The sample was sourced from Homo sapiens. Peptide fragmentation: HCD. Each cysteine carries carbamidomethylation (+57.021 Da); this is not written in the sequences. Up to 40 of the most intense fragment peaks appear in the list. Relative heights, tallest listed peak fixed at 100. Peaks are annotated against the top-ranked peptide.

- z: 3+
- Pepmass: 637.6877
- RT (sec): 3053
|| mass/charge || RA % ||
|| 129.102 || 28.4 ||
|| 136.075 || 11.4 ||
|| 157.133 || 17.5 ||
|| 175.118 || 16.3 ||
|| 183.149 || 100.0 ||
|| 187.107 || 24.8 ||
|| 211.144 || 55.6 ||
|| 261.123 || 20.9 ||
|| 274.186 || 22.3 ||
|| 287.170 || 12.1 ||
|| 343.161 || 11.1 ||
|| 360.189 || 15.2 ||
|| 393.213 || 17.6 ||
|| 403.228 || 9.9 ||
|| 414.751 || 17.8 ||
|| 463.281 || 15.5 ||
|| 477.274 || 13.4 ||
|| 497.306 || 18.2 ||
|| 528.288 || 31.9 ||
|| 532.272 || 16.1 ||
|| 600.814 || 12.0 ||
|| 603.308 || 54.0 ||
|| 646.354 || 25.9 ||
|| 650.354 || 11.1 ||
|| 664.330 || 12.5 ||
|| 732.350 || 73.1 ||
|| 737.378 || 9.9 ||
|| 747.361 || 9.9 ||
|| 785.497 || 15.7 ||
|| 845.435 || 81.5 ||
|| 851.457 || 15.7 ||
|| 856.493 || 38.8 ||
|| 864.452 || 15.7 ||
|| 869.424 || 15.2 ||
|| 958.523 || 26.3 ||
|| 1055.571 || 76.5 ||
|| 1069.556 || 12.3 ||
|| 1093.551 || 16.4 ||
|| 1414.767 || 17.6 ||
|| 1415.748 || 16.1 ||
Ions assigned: 175.118 = y1, 274.186 = y2, 403.228 = y3, 532.272 = y4, 603.308 = y5, 732.350 = y6, 845.435 = y7, 958.523 = y8, 1055.571 = y9, 528.288 = y9(2+), 211.144 = b2, 497.306 = b5, 856.493 = b8, 477.274 = b9(2+), 650.354 = y11-18(2+), 183.149 = a2, 261.123 = internal PY, 287.170 = internal TGK, 360.189 = internal PYV, 136.075 = Y immonium
Interpretation: PITGKPYVPLLEAEEVR
Confidence in the match: firm, 99%
Modified residues: none | Error: -5.2 ppm | Share of listed intensity explained: 68% | Backbone bonds with an ion: 11 of 16 | Protein's organism: Homo sapiens | Observed mass: 1910.041 Da | Order not shown by the fragments: P1-I2, T3-K5, P6-V8